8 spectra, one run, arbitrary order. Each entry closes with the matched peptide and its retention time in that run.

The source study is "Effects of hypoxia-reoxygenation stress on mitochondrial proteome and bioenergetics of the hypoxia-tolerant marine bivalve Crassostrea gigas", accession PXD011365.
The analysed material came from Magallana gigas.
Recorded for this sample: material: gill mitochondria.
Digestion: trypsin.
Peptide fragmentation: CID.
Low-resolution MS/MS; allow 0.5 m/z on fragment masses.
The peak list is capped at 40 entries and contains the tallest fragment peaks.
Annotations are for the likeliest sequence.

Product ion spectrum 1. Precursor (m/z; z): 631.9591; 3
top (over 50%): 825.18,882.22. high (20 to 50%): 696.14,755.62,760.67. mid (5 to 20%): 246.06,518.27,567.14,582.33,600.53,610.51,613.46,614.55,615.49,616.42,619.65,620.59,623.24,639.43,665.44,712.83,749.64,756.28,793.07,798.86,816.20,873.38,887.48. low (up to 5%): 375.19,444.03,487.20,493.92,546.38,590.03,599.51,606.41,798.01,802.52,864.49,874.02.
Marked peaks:
ion	m/z
y5	606.41
y10++	639.43
y11++	696.14
y12++	760.67
y13++	825.18
y14++	882.22
b2	246.06
b3	375.19
y13-H2O++ or y13-NH3++	816.20
y14-NH3++ or y14-H2O++	873.38
Top candidate: MNEEINEEWISDKTR
Certainty: 99%
Also possible: none found
tR = 48.8 min

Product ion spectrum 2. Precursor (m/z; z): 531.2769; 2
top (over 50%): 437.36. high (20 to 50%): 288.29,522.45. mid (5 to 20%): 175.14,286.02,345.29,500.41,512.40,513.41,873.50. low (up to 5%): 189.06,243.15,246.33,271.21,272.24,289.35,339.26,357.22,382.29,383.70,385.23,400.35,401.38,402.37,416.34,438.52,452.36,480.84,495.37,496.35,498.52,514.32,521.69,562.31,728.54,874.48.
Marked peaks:
ion	m/z
y2	246.33
y8	873.50
y8++	437.36
b2	189.06
b3	286.02
b4	401.38
b5	500.41
prec-H2O++	522.45
y8 iso1	874.48
Top candidate: TSPDVQTSVK
Certainty: 99%
Also possible: none found
tR = 13.9 min

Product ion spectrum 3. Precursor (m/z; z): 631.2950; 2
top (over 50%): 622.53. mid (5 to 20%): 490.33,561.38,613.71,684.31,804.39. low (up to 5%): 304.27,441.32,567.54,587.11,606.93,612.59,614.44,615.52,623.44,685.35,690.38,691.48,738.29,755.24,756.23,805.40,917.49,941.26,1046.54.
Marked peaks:
ion	m/z
y2	304.27
y3	490.33
y4	561.38
y5	690.38
y6	804.39
y7	917.49
b6-NH3	684.31
b7-NH3	755.24
prec-H2O++	622.53
b6-NH3 iso1	685.35
y5 iso1	691.48
b7-NH3 iso1	756.23
y6 iso1	805.40
Top candidate: QSEINEAWER
Certainty: 99%
Also possible: none found
tR = 37.3 min

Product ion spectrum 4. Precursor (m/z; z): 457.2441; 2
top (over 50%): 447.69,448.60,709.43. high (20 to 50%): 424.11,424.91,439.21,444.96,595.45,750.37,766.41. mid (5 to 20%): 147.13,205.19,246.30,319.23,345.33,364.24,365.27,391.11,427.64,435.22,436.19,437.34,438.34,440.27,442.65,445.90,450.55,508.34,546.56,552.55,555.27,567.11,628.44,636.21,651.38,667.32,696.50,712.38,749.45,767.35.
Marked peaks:
ion	m/z
y1	147.13
y2	246.30
y3	345.33
y4	508.34
y5	595.45
y6	709.43
y7	766.41
b2	205.19
b3	319.23
b6-NH3	651.38
b7-NH3	750.37
b7-H2O or y7-NH3	749.45
prec-H2O++	448.60
Top candidate: FGNSYVVK
Certainty: 99%
Also possible: none found
tR = 28.4 min

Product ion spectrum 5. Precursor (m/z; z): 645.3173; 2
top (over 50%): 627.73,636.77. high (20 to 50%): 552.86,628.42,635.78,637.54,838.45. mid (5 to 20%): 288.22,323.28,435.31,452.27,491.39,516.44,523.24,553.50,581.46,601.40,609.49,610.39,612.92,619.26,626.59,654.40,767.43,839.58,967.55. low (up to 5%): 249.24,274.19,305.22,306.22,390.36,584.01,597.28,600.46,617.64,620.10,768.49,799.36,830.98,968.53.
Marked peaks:
ion	m/z
y3	390.36
y4	491.39
y5	654.40
y6	767.43
y7	838.45
y8	967.55
y9++	552.86
b3	323.28
b4	452.27
b5	523.24
b7	799.36
b3-H2O	305.22
b4-NH3	435.31
b6-NH3	619.26
prec-H2O++	636.77
b6-NH3 iso1	620.10
y6 iso1	768.49
y7 iso1	839.58
y8 iso1	968.53
Top candidate: ANHEAIYTTNR
Certainty: 99%
Also possible: none found
tR = 10.2 min

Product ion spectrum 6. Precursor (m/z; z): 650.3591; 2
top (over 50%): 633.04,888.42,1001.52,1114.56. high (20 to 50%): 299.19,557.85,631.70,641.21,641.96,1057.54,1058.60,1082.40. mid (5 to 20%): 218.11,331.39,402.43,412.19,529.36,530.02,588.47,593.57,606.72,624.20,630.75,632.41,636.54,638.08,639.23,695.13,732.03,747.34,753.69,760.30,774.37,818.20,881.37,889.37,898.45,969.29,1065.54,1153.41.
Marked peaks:
ion	m/z
y2	218.11
y3	331.39
y4	402.43
y5	588.47
y7	774.37
y8	888.42
y9	1001.52
y10	1114.56
y10++	557.85
b3	299.19
b4	412.19
b8	898.45
b10	1082.40
b6-NH3	624.20
b8-NH3	881.37
b10-NH3	1065.54
y8 iso1	889.37
Top candidate: GQLINDAWALAK
Certainty: 99%
Also possible: none found
tR = 62.0 min

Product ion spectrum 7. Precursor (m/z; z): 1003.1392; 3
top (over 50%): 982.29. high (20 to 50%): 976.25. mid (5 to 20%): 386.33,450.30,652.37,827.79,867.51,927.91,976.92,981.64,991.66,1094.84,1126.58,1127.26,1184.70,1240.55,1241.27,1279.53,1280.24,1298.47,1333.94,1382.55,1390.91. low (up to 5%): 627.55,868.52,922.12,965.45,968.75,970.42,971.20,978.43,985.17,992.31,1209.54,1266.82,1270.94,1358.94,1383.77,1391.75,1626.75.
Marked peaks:
ion	m/z
y3	450.30
y5	652.37
y7	867.51
y10++	627.55
y11	1382.55
y20++	1240.55
y21++	1298.47
y22++	1333.94
y23++	1390.91
b9	970.42
b12	1383.77
b22++	1279.53
y8-H2O	978.43
b10 or y18++	1126.58
y7 iso1	868.52
Top candidate: NLNADIDTLREQLEEEQESKSDM[Oxidation]QR
Certainty: 99%
Also possible: none found
tR = 65.0 min

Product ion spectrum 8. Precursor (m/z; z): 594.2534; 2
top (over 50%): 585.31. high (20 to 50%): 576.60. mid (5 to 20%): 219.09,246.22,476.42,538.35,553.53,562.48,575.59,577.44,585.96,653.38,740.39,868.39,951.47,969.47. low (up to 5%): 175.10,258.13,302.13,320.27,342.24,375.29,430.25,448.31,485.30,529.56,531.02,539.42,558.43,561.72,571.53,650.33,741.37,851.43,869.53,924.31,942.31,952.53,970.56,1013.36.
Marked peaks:
ion	m/z
y1	175.10
y2	246.22
y3	375.29
y4	538.35
y5	653.38
y6	740.39
y7	868.39
y8	969.47
y8++	485.30
b2	219.09
b3	320.27
b4	448.31
b6	650.33
b8	942.31
b9	1013.36
y7-NH3	851.43
y8-H2O	951.47
y8-H2O++	476.42
b3-H2O	302.13
b4-H2O	430.25
b8-H2O	924.31
prec-H2O++	585.31
y4 iso1	539.42
y6 iso1	741.37
y7 iso1	869.53
y8 iso1	970.56
Top candidate: M[Oxidation]ATQSDYEAR
Certainty: 99%
Also possible: none found
tR = 7.7 min